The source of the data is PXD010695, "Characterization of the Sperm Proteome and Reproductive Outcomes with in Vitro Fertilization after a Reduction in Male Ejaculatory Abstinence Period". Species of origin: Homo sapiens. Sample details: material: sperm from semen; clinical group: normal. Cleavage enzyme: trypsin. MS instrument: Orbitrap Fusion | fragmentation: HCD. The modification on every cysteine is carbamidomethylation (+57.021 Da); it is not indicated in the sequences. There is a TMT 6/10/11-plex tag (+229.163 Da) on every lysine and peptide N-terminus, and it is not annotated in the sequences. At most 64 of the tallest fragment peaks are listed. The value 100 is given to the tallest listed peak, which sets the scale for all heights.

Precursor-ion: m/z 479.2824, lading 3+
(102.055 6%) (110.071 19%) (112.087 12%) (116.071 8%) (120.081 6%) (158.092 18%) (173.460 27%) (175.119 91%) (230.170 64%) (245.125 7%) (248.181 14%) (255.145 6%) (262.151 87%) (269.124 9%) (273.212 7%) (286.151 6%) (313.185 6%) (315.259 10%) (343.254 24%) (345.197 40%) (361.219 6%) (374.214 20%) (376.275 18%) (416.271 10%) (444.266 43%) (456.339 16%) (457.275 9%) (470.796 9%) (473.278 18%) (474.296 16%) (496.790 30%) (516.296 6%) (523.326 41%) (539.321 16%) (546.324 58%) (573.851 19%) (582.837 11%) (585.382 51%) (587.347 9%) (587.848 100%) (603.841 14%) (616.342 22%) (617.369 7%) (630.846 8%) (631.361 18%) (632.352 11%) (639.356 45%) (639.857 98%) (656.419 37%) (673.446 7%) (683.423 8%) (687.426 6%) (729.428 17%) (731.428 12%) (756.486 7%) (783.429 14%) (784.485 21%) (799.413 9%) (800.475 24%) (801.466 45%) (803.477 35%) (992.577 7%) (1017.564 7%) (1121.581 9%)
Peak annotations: y_1 (175.119), y_2 (262.151), y_6 (992.577), y_6²⁺ (496.790), y_7²⁺ (546.324), b_1 (345.197), b_2 (444.266), b_5²⁺ (523.326), b_6²⁺ (587.848), b_7²⁺ (631.361), y_1-NH3 (158.092), y_2-NH3 (245.125), y_4-NH3 (731.428), a_2 (416.271), precursor-H2O³⁺ (473.278), imm E (102.055), imm R-NH3 (112.087), imm F (120.081), intact tag (230.170)
Possible identities:
#1 DVPFKESR (0.98)
Chemical formula: C59[13C]8H108N14[15N]2O18; Calculated mass: 1434.8237 Da; Error: +1.2 ppm; Explained intensity: 46%; Bond coverage: 5 of 7; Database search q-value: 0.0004; Protein match: Maestro heat-like repeat-containing protein family member 1 (MROH1, Q8NDA8); Protein positions: 1173-1180; Taxon: Homo sapiens; Measured neutral mass: 1434.825 Da